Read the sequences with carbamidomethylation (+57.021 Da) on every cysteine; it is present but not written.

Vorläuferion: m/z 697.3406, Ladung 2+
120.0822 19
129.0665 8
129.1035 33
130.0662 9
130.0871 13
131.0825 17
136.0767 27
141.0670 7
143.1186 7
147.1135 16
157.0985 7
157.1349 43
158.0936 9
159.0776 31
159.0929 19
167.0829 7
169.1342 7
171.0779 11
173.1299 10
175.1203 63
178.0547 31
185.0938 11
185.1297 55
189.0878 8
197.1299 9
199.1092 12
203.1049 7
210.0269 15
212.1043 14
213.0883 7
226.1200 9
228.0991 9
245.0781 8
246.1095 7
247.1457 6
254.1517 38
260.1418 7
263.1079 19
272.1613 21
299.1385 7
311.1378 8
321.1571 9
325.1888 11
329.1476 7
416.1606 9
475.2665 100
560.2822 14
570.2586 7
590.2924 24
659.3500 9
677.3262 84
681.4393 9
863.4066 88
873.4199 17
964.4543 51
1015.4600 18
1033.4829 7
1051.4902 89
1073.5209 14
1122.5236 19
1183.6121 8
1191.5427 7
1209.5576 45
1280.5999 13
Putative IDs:
  LASASTWSDGGSVR - 99%
Mods: none
Molecular formula: C58H92N18O22
Calculated mass: 1392.6634 Da
Mass error: +2.4 ppm
Share of listed intensity explained: 67%
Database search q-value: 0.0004
Protein match: Trinucleotide repeat-containing gene 6B protein (TNRC6B, Q9UPQ9)
Peak labels: y1 = 175.1203 | y5 = 475.2665 | y6 = 590.2924 | y7 = 677.3262 | y8 = 863.4066 | y9 = 964.4543 | y10 = 1051.4902 | y11 = 1122.5236 | y12 = 1209.5576 | y13 = 1280.5999 | b2 = 185.1297 | b3 = 272.1613 | y1-NH3 = 158.0936 | y10-H2O = 1033.4829 | y12-H2O = 1191.5427 | b3-H2O = 254.1517 | b4-H2O = 325.1888 | b11-H2O = 1015.4600 | a2 = 157.1349 | internal AS-CO = 131.0825 | internal AS-H2O = 141.0670 | internal AS = 159.0776 | internal ST-H2O = 171.0779 | internal ST = 189.0878 | internal SAS-H2O = 228.0991 | internal SAS = 246.1095 | immonium W = 159.0929

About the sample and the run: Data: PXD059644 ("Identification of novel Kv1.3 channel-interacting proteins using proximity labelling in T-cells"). Organism of origin: Homo sapiens. Sample details: strain: Jurkat clone E6-1; material: cells; medium: RPMI-1640 with 10% FBS. The digesting enzyme was trypsin. Note that the instrument was Q Exactive. The peak lists were processed by MaxQuant, which moves fragments of known charge to their 1+ m/z.